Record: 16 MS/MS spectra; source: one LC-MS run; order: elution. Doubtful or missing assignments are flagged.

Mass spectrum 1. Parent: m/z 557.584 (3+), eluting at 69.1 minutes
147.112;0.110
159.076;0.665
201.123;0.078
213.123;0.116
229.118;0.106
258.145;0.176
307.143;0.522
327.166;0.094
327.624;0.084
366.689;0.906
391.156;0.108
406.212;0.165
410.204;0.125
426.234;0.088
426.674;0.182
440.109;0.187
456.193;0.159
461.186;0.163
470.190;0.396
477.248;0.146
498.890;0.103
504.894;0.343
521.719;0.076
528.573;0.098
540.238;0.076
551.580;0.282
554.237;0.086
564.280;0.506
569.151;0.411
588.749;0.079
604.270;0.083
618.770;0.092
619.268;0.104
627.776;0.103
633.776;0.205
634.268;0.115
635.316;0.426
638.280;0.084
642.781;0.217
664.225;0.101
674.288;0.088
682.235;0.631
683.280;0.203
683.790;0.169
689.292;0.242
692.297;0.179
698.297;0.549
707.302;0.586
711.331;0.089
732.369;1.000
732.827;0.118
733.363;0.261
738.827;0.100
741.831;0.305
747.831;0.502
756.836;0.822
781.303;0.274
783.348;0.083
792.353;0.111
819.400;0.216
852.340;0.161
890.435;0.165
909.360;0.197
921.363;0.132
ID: SAVEEIVASPASAVC[Carbamidomethyl]K plus an iron(III) ion in place of three protons (+52.911 Da), site not determined (90%)
Fragment matches: y1 (147.112) | b2 (159.076) | int VE-CO (201.123) | int VE (229.118) | b3 (258.145) | y2 (307.143) | int ASPA (327.166) | y7++ (366.689) | y3 (406.212) | y8++ (410.204) | int PASAV (426.234) | y4 (477.248) | y14+++ (504.894) | y15+++ (528.573) | precursor-H2O+++ (551.580) | y5 (564.280) | y12-H2O++ (633.776) | y12-NH3++ (634.268) | y6 (635.316) | y12++ (642.781) | y13-H2O++ (698.297) | y13++ (707.302) | y7 (732.369) | y14-H2O++ (747.831) | y14++ (756.836) | y15-H2O++ (783.348) | y15++ (792.353) | y8 (819.400) | y9 (890.435)

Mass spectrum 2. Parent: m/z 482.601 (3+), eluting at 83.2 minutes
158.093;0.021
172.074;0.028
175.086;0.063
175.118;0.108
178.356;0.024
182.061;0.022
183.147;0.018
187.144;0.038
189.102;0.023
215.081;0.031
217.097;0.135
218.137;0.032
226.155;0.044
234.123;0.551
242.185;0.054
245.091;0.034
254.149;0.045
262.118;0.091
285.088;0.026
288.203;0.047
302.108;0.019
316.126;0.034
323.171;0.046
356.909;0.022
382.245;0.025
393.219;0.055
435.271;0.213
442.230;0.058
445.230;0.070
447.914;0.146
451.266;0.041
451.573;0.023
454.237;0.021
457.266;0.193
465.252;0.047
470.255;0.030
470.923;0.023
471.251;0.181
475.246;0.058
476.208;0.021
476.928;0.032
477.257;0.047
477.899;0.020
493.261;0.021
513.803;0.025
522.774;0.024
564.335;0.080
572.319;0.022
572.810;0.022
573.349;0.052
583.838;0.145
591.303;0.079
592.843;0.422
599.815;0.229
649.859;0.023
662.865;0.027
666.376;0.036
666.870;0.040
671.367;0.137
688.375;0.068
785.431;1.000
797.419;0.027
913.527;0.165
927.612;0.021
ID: NFGTIKPD[Dehydrated]GVFLR (60%)
Fragment matches: y1-NH3 (158.093) | y1 (175.118) | y3++ (218.137) | int KP (226.155) | a2 (234.123) | int IK (242.185) | b2-NH3 (245.091) | b2 (262.118) | y2 (288.203) | int KPD[Dehydrated] (323.171) | y7++ (393.219) | y3 (435.271) | y8++ (457.266) | precursor-NH3+++ (476.928) | y9++ (513.803) | y10++ (564.335) | y11-H2O++ (583.838) | y11++ (592.843) | y12++ (666.376) | y6 (688.375) | y7 (785.431) | y8 (913.527)

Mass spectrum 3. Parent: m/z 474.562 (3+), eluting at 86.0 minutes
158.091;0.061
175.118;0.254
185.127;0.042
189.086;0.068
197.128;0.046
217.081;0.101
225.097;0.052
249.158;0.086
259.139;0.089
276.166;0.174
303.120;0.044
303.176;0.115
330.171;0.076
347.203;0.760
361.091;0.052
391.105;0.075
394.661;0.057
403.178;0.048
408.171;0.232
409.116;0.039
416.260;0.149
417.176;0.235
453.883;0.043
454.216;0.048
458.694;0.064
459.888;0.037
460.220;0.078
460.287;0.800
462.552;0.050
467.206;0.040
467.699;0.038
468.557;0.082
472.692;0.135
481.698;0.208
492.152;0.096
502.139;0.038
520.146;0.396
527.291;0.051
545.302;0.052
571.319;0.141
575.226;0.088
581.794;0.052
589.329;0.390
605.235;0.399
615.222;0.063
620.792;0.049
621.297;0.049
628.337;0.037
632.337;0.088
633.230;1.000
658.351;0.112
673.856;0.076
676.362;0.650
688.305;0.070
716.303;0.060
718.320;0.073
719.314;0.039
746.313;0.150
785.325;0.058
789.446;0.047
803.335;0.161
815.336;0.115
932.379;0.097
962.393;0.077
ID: HSLEILSELATR plus an iron(III) ion in place of three protons (+52.911 Da), site not determined (90%)
Fragment matches: y1-NH3 (158.091) | y1 (175.118) | int LA (185.127) | int SE-CO (189.086) | int SE (217.081) | b2 (225.097) | y2-NH3 (259.139) | y2 (276.166) | y3-NH3 (330.171) | y3 (347.203) | b7-H2O++ (408.171) | b7++ (417.176) | y4 (460.287) | precursor-H2O+++ (468.557) | b8-H2O++ (472.692) | b8++ (481.698) | b4 (520.146) | y5-H2O (571.319) | y5 (589.329) | b5-H2O (615.222) | b5 (633.230) | y6-H2O (658.351) | y6 (676.362) | b6 (746.313) | y7 (789.446) | b7-H2O (815.336) | b8 (962.393)

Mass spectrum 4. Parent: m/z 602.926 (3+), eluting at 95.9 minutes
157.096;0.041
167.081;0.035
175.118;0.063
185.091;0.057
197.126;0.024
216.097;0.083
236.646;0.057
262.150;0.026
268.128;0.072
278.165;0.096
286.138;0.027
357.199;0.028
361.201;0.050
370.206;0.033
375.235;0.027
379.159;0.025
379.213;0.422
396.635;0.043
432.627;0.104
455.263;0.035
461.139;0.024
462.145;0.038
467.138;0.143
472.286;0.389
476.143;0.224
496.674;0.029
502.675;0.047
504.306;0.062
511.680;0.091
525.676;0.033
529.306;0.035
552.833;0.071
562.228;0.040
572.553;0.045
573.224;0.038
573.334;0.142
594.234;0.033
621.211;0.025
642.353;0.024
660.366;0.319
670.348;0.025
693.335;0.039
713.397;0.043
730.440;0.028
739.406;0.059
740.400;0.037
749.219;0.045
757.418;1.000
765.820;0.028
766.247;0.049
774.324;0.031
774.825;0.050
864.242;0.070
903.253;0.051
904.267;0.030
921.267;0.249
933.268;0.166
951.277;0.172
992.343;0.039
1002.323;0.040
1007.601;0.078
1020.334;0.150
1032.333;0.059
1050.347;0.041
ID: SQFAFDDSVPSTPLSR, carrying an iron(III) ion in place of three protons (+52.911 Da) at an undetermined site (90%)
Fragment matches: int PS-CO (157.096) | int PS-H2O (167.081) | y1 (175.118) | int PS (185.091) | int VP (197.126) | b2 (216.097) | y4++ (236.646) | y2 (262.150) | int PST-H2O (268.128) | y5-H2O++ (278.165) | int PST (286.138) | y7-H2O++ (370.206) | y3 (375.235) | y7++ (379.213) | y4-NH3 (455.263) | y4 (472.286) | y5 (573.334) | y6-H2O (642.353) | y6 (660.366) | y7-H2O (739.406) | y7-NH3 (740.400) | b6 (749.219) | y7 (757.418) | b7 (864.242) | b8-H2O (933.268) | b8 (951.277) | b9-H2O (1032.333) | b9 (1050.347)

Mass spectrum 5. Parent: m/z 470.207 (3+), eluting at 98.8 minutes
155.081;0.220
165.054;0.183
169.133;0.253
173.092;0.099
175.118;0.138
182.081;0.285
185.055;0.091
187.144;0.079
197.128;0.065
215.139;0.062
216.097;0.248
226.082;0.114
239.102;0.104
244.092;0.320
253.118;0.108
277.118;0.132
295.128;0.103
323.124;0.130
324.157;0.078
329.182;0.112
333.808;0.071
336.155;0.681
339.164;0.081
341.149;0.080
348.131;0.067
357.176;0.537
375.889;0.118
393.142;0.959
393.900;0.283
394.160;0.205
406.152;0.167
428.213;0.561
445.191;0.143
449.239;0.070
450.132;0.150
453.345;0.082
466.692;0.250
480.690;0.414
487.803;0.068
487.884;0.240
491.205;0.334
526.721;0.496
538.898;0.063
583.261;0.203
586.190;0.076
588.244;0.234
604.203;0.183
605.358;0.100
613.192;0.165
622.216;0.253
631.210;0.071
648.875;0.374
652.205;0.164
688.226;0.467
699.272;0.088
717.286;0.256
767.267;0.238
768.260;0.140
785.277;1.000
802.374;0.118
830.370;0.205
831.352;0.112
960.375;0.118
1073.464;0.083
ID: NELAPVPGEIPGY plus an iron(III) ion in place of three protons (+52.911 Da), site not determined (90%)
Fragment matches: y1 (182.081) | a2 (216.097) | b2-H2O (226.082) | y2 (239.102) | b2 (244.092) | a3 (329.182) | y3 (336.155) | b3-H2O (339.164) | b3 (357.176) | b4 (428.213) | y4 (449.239)

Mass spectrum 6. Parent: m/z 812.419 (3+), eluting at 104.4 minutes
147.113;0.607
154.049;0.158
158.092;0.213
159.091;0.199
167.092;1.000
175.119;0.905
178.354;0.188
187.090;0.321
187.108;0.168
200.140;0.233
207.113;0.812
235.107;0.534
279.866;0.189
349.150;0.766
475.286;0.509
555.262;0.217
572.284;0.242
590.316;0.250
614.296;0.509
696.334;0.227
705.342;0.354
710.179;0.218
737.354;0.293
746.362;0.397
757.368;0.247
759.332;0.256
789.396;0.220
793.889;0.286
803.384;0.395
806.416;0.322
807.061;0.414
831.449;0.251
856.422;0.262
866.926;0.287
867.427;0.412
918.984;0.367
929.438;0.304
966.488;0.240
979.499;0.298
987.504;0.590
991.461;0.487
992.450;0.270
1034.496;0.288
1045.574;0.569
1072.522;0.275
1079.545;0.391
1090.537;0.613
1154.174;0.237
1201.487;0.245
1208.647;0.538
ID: AYNIH[Carbamidomethyl]TYAVHYTLQLDNTIK (65%)
Fragment matches: y1 (147.113) | a2 (207.113) | b2 (235.107) | b3 (349.150) | y4 (475.286) | int IH[Carbamidomethyl]TY (572.284) | y5 (590.316) | b10++ (614.296) | b12-H2O++ (737.354) | b6 (757.368) | b13-H2O++ (793.889) | precursor-H2O+++ (806.416) | y7 (831.449) | b14++ (866.926) | b14++ iso1 (867.427) | y16++ (987.504) | b8 (991.461) | y9 (1045.574) | b9-H2O (1072.522) | b9 (1090.537) | y10 (1208.647)

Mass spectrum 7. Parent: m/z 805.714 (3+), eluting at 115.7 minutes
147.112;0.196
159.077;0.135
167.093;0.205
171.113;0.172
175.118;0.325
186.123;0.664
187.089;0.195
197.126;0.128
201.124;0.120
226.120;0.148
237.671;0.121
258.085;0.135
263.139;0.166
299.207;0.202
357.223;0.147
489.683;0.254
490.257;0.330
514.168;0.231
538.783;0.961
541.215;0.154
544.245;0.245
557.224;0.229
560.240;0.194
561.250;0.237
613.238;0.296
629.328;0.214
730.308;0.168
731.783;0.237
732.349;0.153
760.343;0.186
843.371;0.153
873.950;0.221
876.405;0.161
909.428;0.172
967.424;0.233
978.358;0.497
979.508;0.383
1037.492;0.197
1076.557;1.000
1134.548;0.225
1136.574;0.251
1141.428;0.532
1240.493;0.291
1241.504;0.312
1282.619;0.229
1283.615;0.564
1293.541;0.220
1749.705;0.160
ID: [Carbamyl]-MDSHVYSDYVVPPSYDSLLGK (35%)
Fragment matches: y1 (147.112) | int LG (171.113) | y2-H2O (186.123) | int VP (197.126) | int SL (201.124) | int VY (263.139) | y3-H2O (299.207) | b8++ (489.683) | y9++ (490.257) | b4 (514.168) | y10++ (538.783) | b5 (613.238) | b8 (978.358) | y9 (979.508) | y10 (1076.557) | b9 (1141.428) | b10 (1240.493) | b10 iso1 (1241.504)

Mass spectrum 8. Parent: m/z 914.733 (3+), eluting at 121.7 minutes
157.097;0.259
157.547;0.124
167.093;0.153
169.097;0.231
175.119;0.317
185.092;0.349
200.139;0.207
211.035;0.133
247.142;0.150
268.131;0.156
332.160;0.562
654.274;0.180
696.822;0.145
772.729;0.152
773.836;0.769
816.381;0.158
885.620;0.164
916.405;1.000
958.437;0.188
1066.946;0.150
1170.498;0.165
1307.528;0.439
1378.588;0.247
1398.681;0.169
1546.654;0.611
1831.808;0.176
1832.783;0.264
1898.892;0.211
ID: SPFMFDSVPSTPAAHD[Dehydrated]DFSNNSFSR (20%); alternatively SPFMFDSVPSTPAAHDD[Dehydrated]FSNNSFSR (20%)
Fragment matches, taking the likeliest candidate: a2 (157.097) | int PA (169.097) | y1 (175.119) | b2 (185.092) | b3 (332.160) | y11++ (654.274) | y14++ (773.836) | y17++ (916.405) | y8 (958.437) | b20++ (1066.946) | y10 (1170.498) | y11 (1307.528) | y12 (1378.588) | y14 (1546.654) | y17 (1831.808)

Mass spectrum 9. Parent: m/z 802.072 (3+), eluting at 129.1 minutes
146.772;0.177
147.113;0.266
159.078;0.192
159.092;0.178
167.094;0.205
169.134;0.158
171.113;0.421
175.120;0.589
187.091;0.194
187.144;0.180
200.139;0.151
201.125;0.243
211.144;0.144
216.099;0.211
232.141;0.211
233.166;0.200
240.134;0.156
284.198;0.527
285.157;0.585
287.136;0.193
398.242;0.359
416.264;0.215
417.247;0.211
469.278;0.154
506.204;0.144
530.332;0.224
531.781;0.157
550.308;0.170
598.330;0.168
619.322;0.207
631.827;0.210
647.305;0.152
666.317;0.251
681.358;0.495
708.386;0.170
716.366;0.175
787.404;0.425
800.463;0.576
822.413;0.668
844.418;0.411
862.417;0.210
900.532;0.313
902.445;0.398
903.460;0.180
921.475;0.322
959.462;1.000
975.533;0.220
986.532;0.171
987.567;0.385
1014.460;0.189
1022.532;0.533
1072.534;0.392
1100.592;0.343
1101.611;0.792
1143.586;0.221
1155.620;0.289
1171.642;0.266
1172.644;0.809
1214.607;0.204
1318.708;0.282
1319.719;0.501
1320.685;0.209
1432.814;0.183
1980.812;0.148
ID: [Carbamidomethyl]-VQLAETYLSQAALGDANADAIGR (70%)
Fragment matches: y1 (175.120) | y2 (232.141) | b2 (285.157) | int SQA (287.136) | b3 (398.242) | y4 (416.264) | b4 (469.278) | b5 (598.330) | b6-H2O (681.358) | y7 (716.366) | y8 (787.404) | b7-H2O (844.418) | b7 (862.417) | y9 (902.445) | y10 (959.462) | b8 (975.533) | y11 (1072.534) | y12 (1143.586) | y13 (1214.607)

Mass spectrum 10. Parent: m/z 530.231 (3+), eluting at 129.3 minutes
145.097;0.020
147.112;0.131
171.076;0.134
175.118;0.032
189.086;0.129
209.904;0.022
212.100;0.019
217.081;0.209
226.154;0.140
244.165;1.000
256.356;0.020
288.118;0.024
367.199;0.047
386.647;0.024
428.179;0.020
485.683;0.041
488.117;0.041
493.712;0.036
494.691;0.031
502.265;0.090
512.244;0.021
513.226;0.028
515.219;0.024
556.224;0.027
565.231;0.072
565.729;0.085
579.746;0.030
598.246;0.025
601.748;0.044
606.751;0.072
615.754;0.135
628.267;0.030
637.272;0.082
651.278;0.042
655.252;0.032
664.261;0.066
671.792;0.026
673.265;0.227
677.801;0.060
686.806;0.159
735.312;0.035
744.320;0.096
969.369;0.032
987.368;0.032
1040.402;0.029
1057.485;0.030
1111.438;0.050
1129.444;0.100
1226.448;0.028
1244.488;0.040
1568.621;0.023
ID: TDAASAFLASLEDPK + an iron(III) ion in place of three protons (+52.911 Da) (site open) (30%)
Fragment matches: y1 (147.112) | a2 (189.086) | b2 (217.081) | y2-H2O (226.154) | y2 (244.165) | b3 (288.118) | b5-H2O (428.179) | y11-H2O++ (606.751) | y11++ (615.754) | y12++ (651.278) | y13-H2O++ (677.801) | y13++ (686.806) | y14-H2O++ (735.312) | y14++ (744.320)

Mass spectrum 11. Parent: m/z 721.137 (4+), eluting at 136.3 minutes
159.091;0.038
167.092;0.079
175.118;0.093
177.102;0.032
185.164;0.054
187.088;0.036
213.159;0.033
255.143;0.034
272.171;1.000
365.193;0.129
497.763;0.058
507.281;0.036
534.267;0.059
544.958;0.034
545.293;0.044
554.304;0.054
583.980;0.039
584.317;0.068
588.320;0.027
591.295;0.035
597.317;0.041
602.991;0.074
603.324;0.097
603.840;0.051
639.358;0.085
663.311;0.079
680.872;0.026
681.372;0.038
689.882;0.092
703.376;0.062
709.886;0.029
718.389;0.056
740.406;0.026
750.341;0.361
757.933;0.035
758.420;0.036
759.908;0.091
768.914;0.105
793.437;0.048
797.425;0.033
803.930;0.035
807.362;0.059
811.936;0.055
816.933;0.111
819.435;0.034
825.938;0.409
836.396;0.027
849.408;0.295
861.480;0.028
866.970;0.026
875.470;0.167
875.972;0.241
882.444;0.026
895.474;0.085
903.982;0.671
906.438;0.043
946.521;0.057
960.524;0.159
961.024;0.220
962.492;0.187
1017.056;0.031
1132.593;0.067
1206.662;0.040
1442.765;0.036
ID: MVAHPLQ[Ammonia-loss]PHLVATGTNVGIIVSEFDPR (65%)
Fragment matches: y1 (175.118) | int LV-CO (185.164) | int LV (213.159) | y2-NH3 (255.143) | y2 (272.171) | y4 (534.267) | b10-H2O++ (545.293) | b10++ (554.304) | b17+++ (583.980) | b17+++ iso1 (584.317) | b18+++ (602.991) | b18+++ iso1 (603.324) | b11++ (603.840) | b12++ (639.358) | y5 (663.311) | b13-H2O++ (680.872) | b13-NH3++ (681.372) | b13++ (689.882) | b14++ (718.389) | b22+++ (740.406) | y6 (750.341) | b15-H2O++ (759.908) | b15++ (768.914) | b16-H2O++ (816.933) | b16++ (825.938) | y7 (849.408) | b17++ (875.470) | b17++ iso1 (875.972) | b18-NH3++ (895.474) | b18++ (903.982) | b19++ (960.524) | b19++ iso1 (961.024) | y8 (962.492) | b20++ (1017.056) | y10 (1132.593) | b11 (1206.662)

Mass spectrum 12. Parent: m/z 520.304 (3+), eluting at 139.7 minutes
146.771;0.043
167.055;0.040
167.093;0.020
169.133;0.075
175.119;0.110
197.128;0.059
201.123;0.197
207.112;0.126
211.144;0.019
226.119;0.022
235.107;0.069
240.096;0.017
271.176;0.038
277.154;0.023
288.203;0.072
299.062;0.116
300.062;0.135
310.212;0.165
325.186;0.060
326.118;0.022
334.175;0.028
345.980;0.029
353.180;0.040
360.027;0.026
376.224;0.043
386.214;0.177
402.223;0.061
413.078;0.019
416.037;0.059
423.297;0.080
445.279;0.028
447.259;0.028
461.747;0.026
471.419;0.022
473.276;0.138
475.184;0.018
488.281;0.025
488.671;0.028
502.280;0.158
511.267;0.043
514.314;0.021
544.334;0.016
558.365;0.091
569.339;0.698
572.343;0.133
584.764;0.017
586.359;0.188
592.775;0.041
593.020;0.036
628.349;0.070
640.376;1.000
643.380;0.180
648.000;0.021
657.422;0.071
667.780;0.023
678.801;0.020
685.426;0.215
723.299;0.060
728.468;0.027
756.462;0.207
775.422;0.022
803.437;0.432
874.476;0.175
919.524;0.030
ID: LPVLYVAYAE[Dehydrated]GLIR (85%)
Molecular formula: C76H119N17O18
Fragment matches: int PV-CO (169.133) | y1 (175.119) | int PV (197.128) | int AY-CO (207.112) | b2 (211.144) | int AY (235.107) | int AE[Dehydrated]G (240.096) | y2-NH3 (271.176) | int LY (277.154) | y2 (288.203) | b3 (310.212) | int YVA (334.175) | int AE[Dehydrated]GL (353.180) | int VLY (376.224) | y7++ (402.223) | b4 (423.297) | int LYVA (447.259) | int PVLY (473.276) | a5 (558.365) | y5 (569.339) | int PVLYV (572.343) | b5 (586.359) | y6 (640.376) | int PVLYVA (643.380) | b6 (685.426) | a7 (728.468) | b7 (756.462) | y7 (803.437) | y8 (874.476) | b8 (919.524)

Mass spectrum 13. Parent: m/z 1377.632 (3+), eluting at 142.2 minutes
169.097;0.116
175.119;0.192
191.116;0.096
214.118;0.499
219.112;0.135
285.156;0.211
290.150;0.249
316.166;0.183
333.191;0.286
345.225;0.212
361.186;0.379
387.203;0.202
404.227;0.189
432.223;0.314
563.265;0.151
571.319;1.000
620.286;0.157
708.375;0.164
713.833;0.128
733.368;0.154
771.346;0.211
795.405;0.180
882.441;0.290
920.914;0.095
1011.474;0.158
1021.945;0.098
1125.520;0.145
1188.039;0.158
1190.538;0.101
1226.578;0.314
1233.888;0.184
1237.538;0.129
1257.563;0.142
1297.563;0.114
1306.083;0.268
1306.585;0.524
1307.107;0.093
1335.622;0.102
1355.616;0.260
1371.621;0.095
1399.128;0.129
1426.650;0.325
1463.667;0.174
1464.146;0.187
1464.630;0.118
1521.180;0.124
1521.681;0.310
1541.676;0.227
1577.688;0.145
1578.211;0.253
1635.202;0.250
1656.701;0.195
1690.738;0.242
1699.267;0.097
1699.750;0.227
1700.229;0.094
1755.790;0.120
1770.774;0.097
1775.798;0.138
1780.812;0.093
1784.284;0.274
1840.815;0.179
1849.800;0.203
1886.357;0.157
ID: AAAFAMGLQDIDESVHVNAFSDALDDAETNESSHPEGIR picked at isotope +1 (99%)
Molecular formula: C174H265N49O66S
Fragment matches: y1 (175.119) | int AF-CO (191.116) | b3 (214.118) | int AF (219.112) | int VNA (285.156) | int AAF (290.150) | a4 (333.191) | y3 (345.225) | b4 (361.186) | a5 (404.227) | b5 (432.223) | b6 (563.265) | y5 (571.319) | b7 (620.286) | y6 (708.375) | y13++ (713.833) | b8 (733.368) | y14++ (771.346) | y7 (795.405) | y8 (882.441) | y17++ (920.914) | y9 (1011.474) | y19++ (1021.945) | y10 (1125.520) | y22++ (1188.039) | y11 (1226.578) | y23++ (1237.538) | y24-NH3++ (1297.563) | y24++ (1306.083) | y24++ iso1 (1306.585) | y12 (1355.616) | precursor-NH3+++ (1371.621) | y26++ (1399.128) | y13 (1426.650) | y27++ (1463.667) | y28++ (1521.180) | y28++ iso1 (1521.681) | y14 (1541.676) | y29++ (1577.688) | y30++ (1635.202) | y15 (1656.701) | y31-NH3++ (1690.738) | y31++ (1699.267) | y32++ (1755.790) | y33-NH3++ (1775.798) | y33++ (1784.284) | y17 (1840.815) | y34++ (1849.800)

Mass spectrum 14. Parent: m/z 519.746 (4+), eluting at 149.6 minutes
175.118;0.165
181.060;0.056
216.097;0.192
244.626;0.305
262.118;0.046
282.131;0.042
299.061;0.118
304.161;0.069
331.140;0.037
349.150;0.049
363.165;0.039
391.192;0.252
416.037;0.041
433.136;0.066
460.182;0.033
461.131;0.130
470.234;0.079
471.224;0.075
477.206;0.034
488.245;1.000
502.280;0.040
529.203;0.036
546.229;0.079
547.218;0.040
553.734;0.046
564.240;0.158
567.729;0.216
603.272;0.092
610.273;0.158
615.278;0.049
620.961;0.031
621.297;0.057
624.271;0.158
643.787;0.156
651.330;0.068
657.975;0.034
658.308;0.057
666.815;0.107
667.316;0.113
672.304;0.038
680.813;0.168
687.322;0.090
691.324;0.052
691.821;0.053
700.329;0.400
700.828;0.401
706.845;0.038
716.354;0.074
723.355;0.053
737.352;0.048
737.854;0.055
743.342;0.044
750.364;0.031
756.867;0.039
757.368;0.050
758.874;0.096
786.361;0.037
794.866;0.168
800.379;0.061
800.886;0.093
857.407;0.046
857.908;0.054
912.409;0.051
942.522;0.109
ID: unknown

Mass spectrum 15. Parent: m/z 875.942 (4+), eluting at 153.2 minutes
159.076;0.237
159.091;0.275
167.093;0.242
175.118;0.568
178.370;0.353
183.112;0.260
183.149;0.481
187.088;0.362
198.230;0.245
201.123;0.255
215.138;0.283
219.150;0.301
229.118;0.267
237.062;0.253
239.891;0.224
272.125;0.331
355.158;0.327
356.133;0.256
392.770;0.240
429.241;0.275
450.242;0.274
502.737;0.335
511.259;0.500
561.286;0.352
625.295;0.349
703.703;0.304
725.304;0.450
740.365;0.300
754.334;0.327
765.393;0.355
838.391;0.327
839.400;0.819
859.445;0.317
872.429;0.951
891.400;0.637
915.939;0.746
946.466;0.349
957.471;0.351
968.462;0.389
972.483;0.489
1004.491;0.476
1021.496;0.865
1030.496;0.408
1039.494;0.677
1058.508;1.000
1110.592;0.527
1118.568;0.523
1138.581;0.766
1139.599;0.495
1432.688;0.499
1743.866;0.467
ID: RAVENGPDLSVFVGDLSPDVTDVLLHETFSDR picked at isotope +1 (90%)
Molecular formula: C153H239N41O53
Fragment matches: y1 (175.118) | int LS-H2O (183.112) | int LS (201.123) | int VE (229.118) | int VGD (272.125) | y8++ (502.737) | y13+++ (511.259) | b11-NH3++ (561.286) | y5 (625.295) | y6 (754.334) | b8 (839.400) | y15++ (872.429) | y7 (891.400) | y16++ (915.939) | y17++ (972.483) | y8 (1004.491) | b10-H2O (1021.496) | y19++ (1058.508) | a11 (1110.592) | b11 (1138.581) | y12 (1432.688) | y15 (1743.866)

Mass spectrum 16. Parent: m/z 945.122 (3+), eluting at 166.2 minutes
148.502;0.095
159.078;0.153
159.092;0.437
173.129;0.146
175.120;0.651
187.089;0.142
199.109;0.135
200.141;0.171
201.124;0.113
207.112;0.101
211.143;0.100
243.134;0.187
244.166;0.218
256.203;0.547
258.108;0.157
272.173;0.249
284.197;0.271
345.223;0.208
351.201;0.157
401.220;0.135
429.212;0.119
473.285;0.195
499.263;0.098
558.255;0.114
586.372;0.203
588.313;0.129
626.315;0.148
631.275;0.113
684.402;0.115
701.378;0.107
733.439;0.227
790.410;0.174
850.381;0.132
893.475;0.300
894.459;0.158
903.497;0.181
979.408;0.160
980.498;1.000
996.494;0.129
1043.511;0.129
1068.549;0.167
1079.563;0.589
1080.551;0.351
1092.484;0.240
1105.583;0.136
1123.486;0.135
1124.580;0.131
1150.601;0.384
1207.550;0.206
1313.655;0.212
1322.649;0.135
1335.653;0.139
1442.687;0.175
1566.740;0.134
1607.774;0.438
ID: AYQETQEEIWLEYAVSC[Carbamidomethyl]FLQGIR (99%)
Molecular formula: C128H189N31O40S
Fragment matches: immonium W (159.092) | y1 (175.120) | a2 (207.112) | int EI (243.134) | int QE (258.108) | y3 (345.223) | int EIW (429.212) | y4 (473.285) | int EEIW (558.255) | y5 (586.372) | y6 (733.439) | y7 (893.475) | b8 (979.408) | y8 (980.498) | y9 (1079.563) | b9 (1092.484) | y10 (1150.601) | y11 (1313.655) | y12 (1442.687)

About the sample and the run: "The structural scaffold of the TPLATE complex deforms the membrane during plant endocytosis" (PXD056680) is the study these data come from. The sample material stems from Arabidopsis thaliana. Protease: trypsin.